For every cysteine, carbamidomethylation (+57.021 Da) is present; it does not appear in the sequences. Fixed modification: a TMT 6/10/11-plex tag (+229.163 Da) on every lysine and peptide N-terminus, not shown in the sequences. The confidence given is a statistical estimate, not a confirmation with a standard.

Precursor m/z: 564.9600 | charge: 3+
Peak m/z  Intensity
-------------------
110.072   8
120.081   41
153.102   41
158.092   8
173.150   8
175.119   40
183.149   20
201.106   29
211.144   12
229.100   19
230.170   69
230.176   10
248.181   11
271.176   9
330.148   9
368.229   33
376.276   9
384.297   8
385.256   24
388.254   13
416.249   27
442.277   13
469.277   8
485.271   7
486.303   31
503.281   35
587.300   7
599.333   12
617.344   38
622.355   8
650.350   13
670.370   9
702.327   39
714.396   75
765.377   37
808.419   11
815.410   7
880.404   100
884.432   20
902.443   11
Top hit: WSFDDVPMTPLR
How sure: 99%
Mods: only the fixed ones
Formula: C75[13C]4H118N17[15N]O21S
Precursor error: +2.2 ppm
Bonds covered: 10 of 11
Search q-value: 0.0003
Organism: Homo sapiens
Fragment assignments: 120.081 immonium F | 158.092 y1-NH3 | 175.119 y1 | 183.149 int. PL-CO | 201.106 int. PM-CO | 211.144 int. PL | 229.100 int. PM | 230.170 cleaved tag | 271.176 y2-NH3 | 330.148 int. PMT | 368.229 y3-NH3 | 385.256 y3 | 388.254 a1 | 416.249 b1 | 469.277 y4-NH3 | 485.271 b2-H2O | 486.303 y4 | 503.281 b2 | 599.333 y5-H2O | 617.344 y5 | 622.355 a3 | 650.350 b3 | 714.396 y6 | 765.377 b4 | 880.404 b5

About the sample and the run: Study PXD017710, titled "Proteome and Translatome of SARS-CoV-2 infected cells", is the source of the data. The sample was taken from Homo sapiens. Experimental condition: run type: fraction series; material: cells; fraction: 6. The proteins were cleaved with trypsin. Mass spectrometer Q Exactive HF, fragmentation HCD.